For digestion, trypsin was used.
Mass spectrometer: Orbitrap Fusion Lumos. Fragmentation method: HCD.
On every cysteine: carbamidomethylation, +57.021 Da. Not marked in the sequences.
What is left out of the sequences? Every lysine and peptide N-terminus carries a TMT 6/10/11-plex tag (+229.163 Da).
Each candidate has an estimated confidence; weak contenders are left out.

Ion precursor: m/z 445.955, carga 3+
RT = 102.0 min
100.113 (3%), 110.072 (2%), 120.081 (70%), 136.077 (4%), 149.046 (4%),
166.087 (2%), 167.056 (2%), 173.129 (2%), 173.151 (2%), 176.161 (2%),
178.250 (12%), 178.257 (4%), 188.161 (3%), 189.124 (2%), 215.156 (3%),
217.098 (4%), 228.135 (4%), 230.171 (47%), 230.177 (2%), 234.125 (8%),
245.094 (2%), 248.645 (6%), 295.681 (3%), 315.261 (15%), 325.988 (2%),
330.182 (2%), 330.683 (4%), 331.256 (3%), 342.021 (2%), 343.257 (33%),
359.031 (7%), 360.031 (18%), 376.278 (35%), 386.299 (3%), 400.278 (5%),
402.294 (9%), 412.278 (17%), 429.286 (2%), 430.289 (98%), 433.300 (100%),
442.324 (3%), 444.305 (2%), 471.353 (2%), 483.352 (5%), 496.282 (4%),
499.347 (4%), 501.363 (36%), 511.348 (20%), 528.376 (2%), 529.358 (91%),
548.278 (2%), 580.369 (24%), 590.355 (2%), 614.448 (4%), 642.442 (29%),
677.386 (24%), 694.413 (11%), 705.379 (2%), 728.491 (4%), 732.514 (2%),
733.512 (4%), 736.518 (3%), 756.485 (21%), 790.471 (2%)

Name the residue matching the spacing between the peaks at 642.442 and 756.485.
The gap equals 114.043 and corresponds to asparagine (N), which has a residue mass of 114.043.

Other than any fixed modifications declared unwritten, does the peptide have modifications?
No, there is none to report.

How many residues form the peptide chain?
It contains 8 residues.

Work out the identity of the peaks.
376.278 y(1), 433.300 y(2), 580.369 y(3), 694.413 y(4), 343.257 b(1), 430.289 b(2), 529.358 b(3), 642.442 b(4), 756.485 b(5), 677.386 y(4)-NH3, 790.471 y(5)-NH3, 412.278 b(2)-H2O, 511.348 b(3)-H2O, 315.261 a(1), 402.294 a(2), 501.363 a(3), 614.448 a(4), 728.491 a(5), 228.135 LN internal, 120.081 imm F, 230.171 whole tag

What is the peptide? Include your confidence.
ISVLNFGK
Reliability: confident
Lower-ranked matches: nothing close

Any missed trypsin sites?
It has none.

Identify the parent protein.
ABC transporter related (Dhaf_4923, B8G0I1), residues 230 to 237.

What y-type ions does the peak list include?
y1, y2, y3 and y4.